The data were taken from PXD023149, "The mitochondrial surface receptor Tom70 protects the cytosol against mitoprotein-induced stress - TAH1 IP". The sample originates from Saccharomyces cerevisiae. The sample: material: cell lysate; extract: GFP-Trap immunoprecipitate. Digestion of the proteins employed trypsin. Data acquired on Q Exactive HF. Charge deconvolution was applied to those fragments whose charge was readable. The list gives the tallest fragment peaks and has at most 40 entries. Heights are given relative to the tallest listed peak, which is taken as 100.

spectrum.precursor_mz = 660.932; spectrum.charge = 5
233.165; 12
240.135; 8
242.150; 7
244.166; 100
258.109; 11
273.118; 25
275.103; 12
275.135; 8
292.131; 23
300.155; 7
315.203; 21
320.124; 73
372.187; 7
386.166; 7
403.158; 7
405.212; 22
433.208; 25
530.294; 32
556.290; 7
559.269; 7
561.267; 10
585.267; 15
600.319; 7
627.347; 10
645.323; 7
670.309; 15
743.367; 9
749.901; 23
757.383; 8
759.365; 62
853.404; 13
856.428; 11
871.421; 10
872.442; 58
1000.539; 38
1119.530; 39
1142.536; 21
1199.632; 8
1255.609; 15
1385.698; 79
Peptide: N[+0.9840]GFIQSLKDDPSQSANVLGEAQKLNDSQAPK
ID confidence: high, 90%
Molecular formula: C140H226N40O52
Intensity explained: 84%
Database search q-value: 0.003
Species: Staphylococcus aureus
Measured neutral mass: 3299.624 Da
Fragment matches:
233.165; 12 n/a
240.135; 8 n/a
242.150; 7 int IQ
244.166; 100 y2
258.109; 11 int GEA
273.118; 25 int SAN
275.103; 12 n/a
275.135; 8 n/a
292.131; 23 a3
300.155; 7 int LGE
315.203; 21 y3
320.124; 73 b3
372.187; 7 int SANV
386.166; 7 int GEAQ
403.158; 7 n/a
405.212; 22 a4
433.208; 25 b4
530.294; 32 y5
556.290; 7 y10-NH3^2
559.269; 7 n/a
561.267; 10 b5
585.267; 15 int PSQSAN
600.319; 7 y11^2
627.347; 10 n/a
645.323; 7 y6
670.309; 15 n/a
743.367; 9 b7-H2O
749.901; 23 y14^2
757.383; 8 n/a
759.365; 62 y7
853.404; 13 n/a
856.428; 11 n/a
871.421; 10 n/a
872.442; 58 y8
1000.539; 38 y9
1119.530; 39 b10
1142.536; 21 b22-NH3^2
1199.632; 8 y11
1255.609; 15 n/a
1385.698; 79 y13